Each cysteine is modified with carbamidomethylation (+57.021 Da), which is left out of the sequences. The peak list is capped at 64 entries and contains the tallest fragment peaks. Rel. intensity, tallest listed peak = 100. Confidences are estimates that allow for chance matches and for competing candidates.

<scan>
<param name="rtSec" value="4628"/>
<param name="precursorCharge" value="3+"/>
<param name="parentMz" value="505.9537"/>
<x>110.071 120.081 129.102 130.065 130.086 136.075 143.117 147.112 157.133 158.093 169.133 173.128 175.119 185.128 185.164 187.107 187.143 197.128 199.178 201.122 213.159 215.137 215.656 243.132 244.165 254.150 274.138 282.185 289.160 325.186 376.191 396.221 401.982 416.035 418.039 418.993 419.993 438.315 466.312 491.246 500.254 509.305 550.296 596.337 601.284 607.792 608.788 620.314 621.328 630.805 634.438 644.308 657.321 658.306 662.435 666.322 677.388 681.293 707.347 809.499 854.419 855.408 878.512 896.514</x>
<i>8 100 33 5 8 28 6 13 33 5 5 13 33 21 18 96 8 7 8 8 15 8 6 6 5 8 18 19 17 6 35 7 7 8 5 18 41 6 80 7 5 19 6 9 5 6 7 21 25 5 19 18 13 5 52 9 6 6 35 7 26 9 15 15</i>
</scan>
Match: RLPVPVFSLMSGGR
Estimated probability: 0.99
Mods: none
Molecular formula: C68H114N20O17S
Calculated monoisotopic mass: 1514.8392 Da
Precursor mass error: +0.1 ppm
Protein: Enolase (A0A7M7H5E7)
Location: 147-160
Observed mass: 1514.839 Da
Assignments: 120.081 imm. F, 158.093 y1-NH3, 175.119 y1, 282.185 b5++, 289.160 y3, 376.191 y4, 438.315 a4, 466.312 b4, 620.314 y6, 634.438 a6, 662.435 b6, 707.347 y7, 809.499 b7, 854.419 y8, 878.512 b8-H2O

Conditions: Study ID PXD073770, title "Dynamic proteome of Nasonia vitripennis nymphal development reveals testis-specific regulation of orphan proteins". Taxon: Nasonia vitripennis. Peptides were generated by digestion with trypsin. Data acquired on Q Exactive HF.